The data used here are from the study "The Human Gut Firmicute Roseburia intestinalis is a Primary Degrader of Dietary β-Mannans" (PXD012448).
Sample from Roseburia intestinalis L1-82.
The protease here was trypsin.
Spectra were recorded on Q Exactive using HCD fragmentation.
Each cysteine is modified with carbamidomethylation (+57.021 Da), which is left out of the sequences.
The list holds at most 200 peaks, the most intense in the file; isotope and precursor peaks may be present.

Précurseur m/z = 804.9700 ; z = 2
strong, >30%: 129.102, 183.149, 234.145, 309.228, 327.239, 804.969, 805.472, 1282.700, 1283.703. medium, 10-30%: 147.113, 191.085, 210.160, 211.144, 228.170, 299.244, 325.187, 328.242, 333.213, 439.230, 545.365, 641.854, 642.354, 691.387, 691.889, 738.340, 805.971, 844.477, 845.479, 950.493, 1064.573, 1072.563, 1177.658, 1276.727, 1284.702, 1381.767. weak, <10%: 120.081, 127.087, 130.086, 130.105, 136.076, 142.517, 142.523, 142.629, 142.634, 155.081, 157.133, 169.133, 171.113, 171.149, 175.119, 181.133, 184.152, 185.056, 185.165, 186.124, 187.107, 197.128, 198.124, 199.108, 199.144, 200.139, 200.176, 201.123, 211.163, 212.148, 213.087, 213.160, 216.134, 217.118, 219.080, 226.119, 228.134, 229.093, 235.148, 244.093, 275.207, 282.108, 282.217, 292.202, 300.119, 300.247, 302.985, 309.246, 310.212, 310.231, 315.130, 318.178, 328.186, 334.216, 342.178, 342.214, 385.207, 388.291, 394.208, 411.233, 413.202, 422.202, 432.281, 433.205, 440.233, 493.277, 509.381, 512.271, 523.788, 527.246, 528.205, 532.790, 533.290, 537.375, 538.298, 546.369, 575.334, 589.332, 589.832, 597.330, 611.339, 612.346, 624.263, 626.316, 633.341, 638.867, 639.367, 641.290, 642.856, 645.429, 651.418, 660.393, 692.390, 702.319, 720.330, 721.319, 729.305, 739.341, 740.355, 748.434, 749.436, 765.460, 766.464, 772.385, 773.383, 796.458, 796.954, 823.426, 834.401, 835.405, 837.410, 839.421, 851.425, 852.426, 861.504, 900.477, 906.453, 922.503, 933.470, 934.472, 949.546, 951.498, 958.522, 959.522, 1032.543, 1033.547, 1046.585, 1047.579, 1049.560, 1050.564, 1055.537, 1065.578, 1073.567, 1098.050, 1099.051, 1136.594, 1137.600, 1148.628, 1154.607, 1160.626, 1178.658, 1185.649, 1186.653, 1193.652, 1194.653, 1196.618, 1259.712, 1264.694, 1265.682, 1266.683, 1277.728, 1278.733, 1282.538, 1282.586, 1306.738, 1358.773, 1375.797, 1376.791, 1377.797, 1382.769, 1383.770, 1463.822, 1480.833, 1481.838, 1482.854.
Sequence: KVVPINNPSDLVVSK (0.99)
Chemical formula: C72H125N19O22 | Calculated mass: 1607.9247 Da | Backbone bonds with an ion: 13 of 14 | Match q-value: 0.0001 | Taxon: Roseburia intestinalis | Observed mass: 1607.925 Da | Residues the ladder does not order: P8-S9
Labelled peaks: 129.102 (y1-H2O), 130.086 (y1-NH3), 130.105 (y1-H2O isotope), 147.113 (y1), 169.133 (internal VP-CO), 171.149 (internal VV-CO), 185.165 (internal LV-CO), 187.107 (internal VS), 197.128 (internal VP), 199.144 (internal VV), 200.139 (internal IN-CO), 200.176 (a2), 210.160 (b2-H2O), 211.144 (b2-NH3), 211.163 (b2-H2O isotope), 212.148 (b2-NH3 isotope), 213.160 (internal LV), 216.134 (y2-H2O), 217.118 (y2-NH3), 228.134 (internal IN), 228.170 (b2), 229.093 (internal NN), 234.145 (y2), 235.148 (y2 isotope), 282.108 (internal PSD-H2O), 299.244 (a3), 300.119 (internal PSD), 300.247 (a3 isotope), 309.228 (b3-H2O), 310.212 (b3-NH3), 310.231 (b3-H2O isotope), 325.187 (internal PIN), 327.239 (b3), 328.186 (internal DLV), 328.242 (b3 isotope), 333.213 (y3), 334.216 (y3 isotope), 342.178 (internal INN), 413.202 (internal PSDL), 432.281 (y4), 439.230 (internal PINN), 440.233 (internal PINN isotope), 509.381 (a5), 512.271 (internal PSDLV), 523.788 (b10-H2O++), 532.790 (b10++), 533.290 (b10++ isotope), 537.375 (b5), 545.365 (y5), 546.369 (y5 isotope), 589.332 (b11++), 589.832 (b11++ isotope), 611.339 (internal PSDLVV), 612.346 (internal PSDLVV isotope), 633.341 (y12-NH3++), 638.867 (b12++), 639.367 (b12++ isotope), 641.854 (y12++), 642.354 (y12++ isotope), 642.856 (y12++ 2nd isotope), 651.418 (b6), 660.393 (y6), 691.387 (y13++), 691.889 (y13++ isotope), 692.390 (y13++ 2nd isotope), 748.434 (b7-NH3), 749.436 (b7-NH3 isotope), 765.460 (b7), 766.464 (b7 isotope), 796.458 (precursor-NH3++), 796.954 (precursor-NH3++ isotope), 804.969 (precursor++), 805.472 (precursor++ isotope), 805.971 (precursor++ 2nd isotope), 844.477 (y8), 845.479 (y8 isotope), 949.546 (b9), 958.522 (y9), 959.522 (y9 isotope), 1055.537 (y10-NH3), 1064.573 (b10), 1065.578 (b10 isotope), 1072.563 (y10), 1073.567 (y10 isotope), 1160.626 (b11-NH3), 1177.658 (b11), 1178.658 (b11 isotope), 1185.649 (y11), 1186.653 (y11 isotope), 1264.694 (y12-H2O), 1265.682 (y12-NH3), 1266.683 (y12-NH3 isotope), 1276.727 (b12), 1277.728 (b12 isotope), 1278.733 (b12 2nd isotope), 1282.700 (y12), 1283.703 (y12 isotope), 1284.702 (y12 2nd isotope), 1358.773 (b13-NH3), 1375.797 (b13), 1376.791 (b13 isotope), 1377.797 (b13 2nd isotope), 1381.767 (y13), 1382.769 (y13 isotope), 1383.770 (y13 2nd isotope), 1463.822 (y14-NH3), 1480.833 (y14), 1481.838 (y14 isotope), 1482.854 (y14 2nd isotope)